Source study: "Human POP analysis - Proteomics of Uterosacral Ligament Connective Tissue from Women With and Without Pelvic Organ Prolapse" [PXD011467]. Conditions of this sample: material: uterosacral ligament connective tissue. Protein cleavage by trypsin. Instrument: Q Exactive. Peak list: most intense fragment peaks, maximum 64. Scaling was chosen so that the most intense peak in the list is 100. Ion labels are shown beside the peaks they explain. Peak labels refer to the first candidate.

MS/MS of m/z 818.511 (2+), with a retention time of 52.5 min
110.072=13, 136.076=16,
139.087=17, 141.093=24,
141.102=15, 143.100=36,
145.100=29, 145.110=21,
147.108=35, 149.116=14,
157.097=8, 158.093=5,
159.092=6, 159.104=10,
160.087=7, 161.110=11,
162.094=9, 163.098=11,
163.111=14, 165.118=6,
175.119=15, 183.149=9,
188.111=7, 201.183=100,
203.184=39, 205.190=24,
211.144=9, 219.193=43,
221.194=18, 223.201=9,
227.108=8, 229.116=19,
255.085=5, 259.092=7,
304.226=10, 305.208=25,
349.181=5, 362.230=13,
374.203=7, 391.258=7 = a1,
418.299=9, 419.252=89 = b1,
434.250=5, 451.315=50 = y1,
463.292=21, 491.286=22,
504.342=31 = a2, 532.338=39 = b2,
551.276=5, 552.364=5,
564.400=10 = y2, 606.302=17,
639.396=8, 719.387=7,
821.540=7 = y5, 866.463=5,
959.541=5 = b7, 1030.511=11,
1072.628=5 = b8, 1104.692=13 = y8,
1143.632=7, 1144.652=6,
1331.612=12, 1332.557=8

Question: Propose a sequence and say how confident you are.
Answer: (itraq8)-NLPSVSGLLK(itraq8) 99%

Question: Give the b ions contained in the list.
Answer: b1, b2, b7 and b8.